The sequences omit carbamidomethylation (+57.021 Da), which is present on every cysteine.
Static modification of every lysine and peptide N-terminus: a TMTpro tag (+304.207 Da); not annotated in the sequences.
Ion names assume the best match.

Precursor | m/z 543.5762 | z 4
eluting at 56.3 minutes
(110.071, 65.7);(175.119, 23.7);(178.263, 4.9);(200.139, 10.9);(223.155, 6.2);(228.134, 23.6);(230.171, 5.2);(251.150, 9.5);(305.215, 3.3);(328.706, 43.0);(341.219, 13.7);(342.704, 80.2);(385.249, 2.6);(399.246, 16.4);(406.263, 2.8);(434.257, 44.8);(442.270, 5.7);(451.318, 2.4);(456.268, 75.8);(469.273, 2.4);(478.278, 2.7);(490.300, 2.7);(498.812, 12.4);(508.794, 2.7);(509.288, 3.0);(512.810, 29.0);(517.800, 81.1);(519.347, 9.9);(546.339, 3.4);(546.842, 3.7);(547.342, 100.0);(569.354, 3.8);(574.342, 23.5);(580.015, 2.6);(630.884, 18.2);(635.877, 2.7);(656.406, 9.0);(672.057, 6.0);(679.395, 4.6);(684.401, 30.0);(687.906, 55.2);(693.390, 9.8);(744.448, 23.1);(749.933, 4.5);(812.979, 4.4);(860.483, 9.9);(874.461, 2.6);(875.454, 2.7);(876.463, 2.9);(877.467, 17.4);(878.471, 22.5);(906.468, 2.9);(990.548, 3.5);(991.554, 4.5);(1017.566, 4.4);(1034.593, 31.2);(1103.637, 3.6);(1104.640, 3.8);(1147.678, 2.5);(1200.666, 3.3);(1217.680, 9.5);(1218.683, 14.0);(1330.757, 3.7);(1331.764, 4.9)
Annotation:
175.119 y1
469.273 y5 2+
1034.593 y6
517.800 y6 2+
1147.678 y7
574.342 y7 2+
630.884 y8 2+
687.906 y9 2+
744.448 y10 2+
812.979 y11 2+
580.015 y12 3+
434.257 b1
547.342 b2
684.401 b3
342.704 b3 2+
399.246 b4 2+
456.268 b5 2+
512.810 b6 2+
569.354 b7 2+
1017.566 y6-NH3
508.794 y6-H2O 2+
509.288 y6-NH3 2+
679.395 y9-NH3 2+
406.263 a1
519.347 a2
656.406 a3
200.139 int IN-CO
223.155 int LH-CO
228.134 int IN
251.150 int LH
341.219 int INL
478.278 int LHIN
860.483 int PSKQD
110.071 imm. H
305.215 tag ion
ID: ELHINLIPSKQDR
Certainty: 99%
Could also be: none
Modifications: only the fixed ones | Monoisotopic mass: 2170.2719 Da | Precursor error: +1.7 ppm | Bond coverage: 9 of 12 | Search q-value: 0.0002 | Neutral mass: 2170.276 Da

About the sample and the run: In terms of species, the sample is from Mus musculus. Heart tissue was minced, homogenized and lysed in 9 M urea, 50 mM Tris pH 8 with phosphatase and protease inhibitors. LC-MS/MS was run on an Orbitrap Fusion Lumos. Conditions of this sample: material: heart. The proteins underwent trypsin digestion. The fragmentation method was HCD, and the measurements were made on Orbitrap Fusion Lumos.